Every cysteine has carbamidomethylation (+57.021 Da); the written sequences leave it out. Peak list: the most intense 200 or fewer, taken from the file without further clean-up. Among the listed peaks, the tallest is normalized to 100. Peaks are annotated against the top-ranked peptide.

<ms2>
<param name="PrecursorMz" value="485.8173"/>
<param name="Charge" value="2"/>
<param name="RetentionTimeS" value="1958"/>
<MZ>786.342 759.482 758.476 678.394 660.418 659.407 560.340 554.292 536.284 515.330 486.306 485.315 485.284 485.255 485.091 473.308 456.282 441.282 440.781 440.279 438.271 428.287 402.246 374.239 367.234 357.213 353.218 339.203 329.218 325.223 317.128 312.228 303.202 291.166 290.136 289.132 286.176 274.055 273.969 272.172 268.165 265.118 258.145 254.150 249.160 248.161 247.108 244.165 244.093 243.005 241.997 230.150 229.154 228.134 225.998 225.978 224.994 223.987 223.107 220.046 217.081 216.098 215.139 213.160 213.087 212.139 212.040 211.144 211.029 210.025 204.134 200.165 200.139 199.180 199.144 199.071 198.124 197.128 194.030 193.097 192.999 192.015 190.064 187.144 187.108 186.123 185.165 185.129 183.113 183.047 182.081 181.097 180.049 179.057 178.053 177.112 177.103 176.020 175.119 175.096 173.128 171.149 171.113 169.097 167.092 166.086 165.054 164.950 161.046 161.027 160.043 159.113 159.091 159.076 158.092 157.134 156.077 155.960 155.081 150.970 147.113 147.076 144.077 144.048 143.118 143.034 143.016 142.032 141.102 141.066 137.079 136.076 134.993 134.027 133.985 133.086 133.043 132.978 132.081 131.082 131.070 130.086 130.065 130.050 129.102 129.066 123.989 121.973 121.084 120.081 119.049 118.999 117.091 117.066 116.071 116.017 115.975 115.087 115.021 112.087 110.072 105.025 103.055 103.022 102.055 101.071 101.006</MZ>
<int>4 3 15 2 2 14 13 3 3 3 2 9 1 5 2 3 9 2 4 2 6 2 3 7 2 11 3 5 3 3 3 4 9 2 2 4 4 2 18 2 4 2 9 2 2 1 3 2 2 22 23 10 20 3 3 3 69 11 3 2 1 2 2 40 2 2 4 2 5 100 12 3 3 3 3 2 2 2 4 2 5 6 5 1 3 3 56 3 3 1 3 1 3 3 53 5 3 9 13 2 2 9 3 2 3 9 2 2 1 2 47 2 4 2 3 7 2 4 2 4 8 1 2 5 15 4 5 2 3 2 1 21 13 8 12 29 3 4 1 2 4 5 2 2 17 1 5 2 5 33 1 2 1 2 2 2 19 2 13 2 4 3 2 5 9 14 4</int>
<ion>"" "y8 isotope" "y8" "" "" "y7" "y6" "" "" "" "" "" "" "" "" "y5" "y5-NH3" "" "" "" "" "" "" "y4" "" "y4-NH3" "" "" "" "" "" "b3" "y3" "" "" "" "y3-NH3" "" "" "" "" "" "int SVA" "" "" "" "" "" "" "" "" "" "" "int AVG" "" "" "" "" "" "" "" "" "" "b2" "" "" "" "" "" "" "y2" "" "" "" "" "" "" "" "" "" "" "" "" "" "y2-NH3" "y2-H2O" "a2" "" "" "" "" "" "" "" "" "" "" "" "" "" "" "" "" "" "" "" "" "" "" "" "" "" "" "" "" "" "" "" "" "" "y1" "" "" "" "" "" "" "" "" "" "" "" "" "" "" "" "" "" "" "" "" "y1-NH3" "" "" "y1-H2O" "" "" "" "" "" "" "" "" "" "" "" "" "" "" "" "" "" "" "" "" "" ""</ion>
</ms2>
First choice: VLVVSVAVGK (confidence 0.99)
PTMs: none | Precursor mass error: -2.3 ppm | Explained intensity: 21% | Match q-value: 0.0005 | Precursor neutral mass: 969.620 Da

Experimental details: The sample was taken from Macrostomum lignano. Conditions of this sample: strain: DV1; material: adhesive footprints. Peptides were generated by digestion with trypsin. Acquisition details: instrument Q Exactive, fragmentation HCD.